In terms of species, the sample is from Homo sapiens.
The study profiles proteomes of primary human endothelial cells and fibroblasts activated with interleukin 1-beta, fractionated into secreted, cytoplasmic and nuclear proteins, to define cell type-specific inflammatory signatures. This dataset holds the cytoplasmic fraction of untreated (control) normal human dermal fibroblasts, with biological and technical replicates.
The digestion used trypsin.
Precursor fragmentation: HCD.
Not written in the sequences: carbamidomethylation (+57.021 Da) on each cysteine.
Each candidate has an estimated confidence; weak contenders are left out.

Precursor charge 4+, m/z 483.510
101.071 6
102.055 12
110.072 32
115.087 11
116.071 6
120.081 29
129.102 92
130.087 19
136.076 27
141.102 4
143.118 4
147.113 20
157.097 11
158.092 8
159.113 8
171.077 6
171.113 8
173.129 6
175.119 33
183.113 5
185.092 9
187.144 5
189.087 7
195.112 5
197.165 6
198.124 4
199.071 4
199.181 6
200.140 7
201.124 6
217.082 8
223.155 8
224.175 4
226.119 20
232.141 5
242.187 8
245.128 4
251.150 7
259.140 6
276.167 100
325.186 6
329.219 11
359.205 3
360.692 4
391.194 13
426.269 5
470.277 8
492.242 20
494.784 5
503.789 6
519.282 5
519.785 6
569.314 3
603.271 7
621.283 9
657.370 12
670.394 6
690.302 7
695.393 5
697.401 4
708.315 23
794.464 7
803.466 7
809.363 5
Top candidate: KLSPPFKPQVTSETDTR 99%
Molecular formula: C85H139N23O28
Calculated monoisotopic mass: 1930.0160 Da
Measured neutral mass: 1930.011 Da
Residues whose order the peaks leave open: K1-L2, P5-F6, K7-V10
Ions assigned: 175.119 = y1, 276.167 = y2, 391.194 = y3, 492.242 = y4, 621.283 = y5, 708.315 = y6, 809.363 = y7, 242.187 = b2, 329.219 = b3, 426.269 = b4, 670.394 = b6, 158.092 = y1-NH3, 259.140 = y2-NH3, 603.271 = y5-H2O, 690.302 = y6-H2O, 224.175 = b2-H2O, 503.789 = b9-NH3++, 325.186 = int(PQV), 470.277 = int(PPFK), 695.393 = int(PPFKPQ), 697.401 = int(PFKPQV), 101.071 = imm(Q), 102.055 = imm(E), 120.081 = imm(F)